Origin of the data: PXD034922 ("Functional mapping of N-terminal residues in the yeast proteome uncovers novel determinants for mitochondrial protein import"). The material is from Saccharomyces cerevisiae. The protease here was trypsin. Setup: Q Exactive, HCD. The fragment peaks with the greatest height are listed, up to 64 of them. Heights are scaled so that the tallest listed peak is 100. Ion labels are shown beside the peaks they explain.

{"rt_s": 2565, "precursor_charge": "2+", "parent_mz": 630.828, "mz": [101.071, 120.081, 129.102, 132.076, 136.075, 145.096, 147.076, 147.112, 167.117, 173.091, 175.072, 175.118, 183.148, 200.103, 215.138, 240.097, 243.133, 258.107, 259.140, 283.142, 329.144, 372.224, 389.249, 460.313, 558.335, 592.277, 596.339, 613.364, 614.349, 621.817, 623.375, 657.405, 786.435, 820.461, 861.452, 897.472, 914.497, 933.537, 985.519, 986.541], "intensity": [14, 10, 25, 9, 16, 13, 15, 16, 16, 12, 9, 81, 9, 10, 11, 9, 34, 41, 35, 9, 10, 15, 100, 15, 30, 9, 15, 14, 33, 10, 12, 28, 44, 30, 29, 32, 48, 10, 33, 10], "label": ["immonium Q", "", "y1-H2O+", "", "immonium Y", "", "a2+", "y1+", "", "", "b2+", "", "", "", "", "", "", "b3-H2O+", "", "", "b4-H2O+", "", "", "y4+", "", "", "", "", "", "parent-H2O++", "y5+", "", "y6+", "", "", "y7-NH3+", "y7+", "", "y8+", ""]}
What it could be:
- SSTAQYYSILK - 99%
Modifications: none
Chemical formula: C57H89N13O19
Monoisotopic mass: 1259.6398 Da
Cleavages seen: 7 of 10
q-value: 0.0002
From protein: Putative ATP-dependent RNA helicase YLR419W (YLR419W, Q06698)
Residues: 1168-1178
Protein's organism: Saccharomyces cerevisiae
Observed mass: 1259.641 Da
Order not fixed by the main ion series: S8-L10